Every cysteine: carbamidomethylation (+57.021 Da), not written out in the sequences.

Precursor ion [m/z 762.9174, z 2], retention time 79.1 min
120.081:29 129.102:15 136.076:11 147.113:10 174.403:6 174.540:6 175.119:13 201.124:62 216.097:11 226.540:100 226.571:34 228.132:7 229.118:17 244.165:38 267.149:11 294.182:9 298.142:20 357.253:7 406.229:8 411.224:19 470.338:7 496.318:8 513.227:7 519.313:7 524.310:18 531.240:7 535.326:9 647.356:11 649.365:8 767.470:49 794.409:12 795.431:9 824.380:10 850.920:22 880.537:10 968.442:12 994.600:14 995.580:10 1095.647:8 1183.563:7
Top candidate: DISNTNLPAELLPK (prob. 99%)
Modifications: none
Monoisotopic mass: 1523.8195 Da
Mass error: +0.5 ppm
Matched intensity: 45%
Bonds covered: 9 of 13
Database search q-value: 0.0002
Measured neutral mass: 1523.820 Da
Stretches of unproven order: D1-I2, S3-N4, P8-E10
Annotated peaks:
m/z 129.102: y1-H2O
m/z 147.113: y1
m/z 201.124: a2
m/z 229.118: b2
m/z 244.165: y2
m/z 298.142: b3-H2O
m/z 357.253: y3
m/z 411.224: int(LPAE)
m/z 470.338: y4
m/z 513.227: b5-H2O
m/z 524.310: int(PAELL)
m/z 531.240: b5
m/z 767.470: y7
m/z 880.537: y8
m/z 994.600: y9
m/z 1095.647: y10

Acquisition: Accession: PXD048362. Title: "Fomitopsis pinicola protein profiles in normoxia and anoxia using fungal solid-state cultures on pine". Origin (species): Fomitopsis pinicola. For digestion, trypsin was used. Instrument: Orbitrap Exploris 480.